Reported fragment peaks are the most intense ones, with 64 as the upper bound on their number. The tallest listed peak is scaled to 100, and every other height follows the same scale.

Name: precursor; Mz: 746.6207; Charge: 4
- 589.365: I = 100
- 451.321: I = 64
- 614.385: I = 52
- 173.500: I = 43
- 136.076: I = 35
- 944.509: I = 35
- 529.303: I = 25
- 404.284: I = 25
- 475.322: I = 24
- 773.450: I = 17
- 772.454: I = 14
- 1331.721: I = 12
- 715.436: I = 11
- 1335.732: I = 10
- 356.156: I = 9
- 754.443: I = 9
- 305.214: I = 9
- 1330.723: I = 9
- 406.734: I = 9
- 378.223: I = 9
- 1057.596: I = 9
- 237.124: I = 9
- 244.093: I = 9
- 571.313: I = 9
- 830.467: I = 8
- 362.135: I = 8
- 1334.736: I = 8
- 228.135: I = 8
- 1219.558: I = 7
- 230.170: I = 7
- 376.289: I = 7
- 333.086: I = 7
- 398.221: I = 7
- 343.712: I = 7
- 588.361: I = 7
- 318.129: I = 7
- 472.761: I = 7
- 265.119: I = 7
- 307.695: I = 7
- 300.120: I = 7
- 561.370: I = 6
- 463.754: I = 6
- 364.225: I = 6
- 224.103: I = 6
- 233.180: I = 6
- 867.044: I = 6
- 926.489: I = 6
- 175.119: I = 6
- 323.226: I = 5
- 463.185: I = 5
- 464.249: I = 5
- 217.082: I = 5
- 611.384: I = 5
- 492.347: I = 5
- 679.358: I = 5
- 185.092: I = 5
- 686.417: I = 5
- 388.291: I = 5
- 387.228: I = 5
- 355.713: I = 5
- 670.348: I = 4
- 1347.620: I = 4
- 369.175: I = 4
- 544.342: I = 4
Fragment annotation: 451.321 is y1, 614.385 is y2, 307.695 is y2(2+), 715.436 is y3, 772.454 is y4, 1219.558 is y8, 1347.620 is y9, 404.284 is b1, 475.322 is b2, 589.365 is b3, 686.417 is b4, 773.450 is b5, 830.467 is b6, 944.509 is b7, 1057.596 is b8, 754.443 is y4-H2O, 463.754 is y6-H2O(2+), 376.289 is a1, 561.370 is a3, 185.092 is internal PS, 217.082 is internal TD, 228.135 is internal NL, 237.124 is internal TY-CO, 244.093 is internal QD, 265.119 is internal TY, 300.120 is internal TDT-H2O, 318.129 is internal TDT, 333.086 is internal DC[Carbamidomethyl]G, 356.156 is internal NPSG, 136.076 is imm. Y, 305.214 is intact tag
Proposed peptide: [TMTpro]-VANPSGNLTDTYVQDC[Carbamidomethyl]GDGTYK[TMTpro]
Probability correct: 99%
Modifications: a TMTpro tag on the N-terminus, carbamidomethylation on C16 and a TMTpro tag on K22
Chemical formula: C115[13C]14H201N29[15N]4O45S
Explained intensity: 66%
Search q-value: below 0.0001
Taxon: Mus musculus
Order taken from the database: T9-V13, D15-D18

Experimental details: Derived from Mus musculus. For digestion, trypsin was used. The instrument was Orbitrap Fusion, and the fragmentation method was HCD.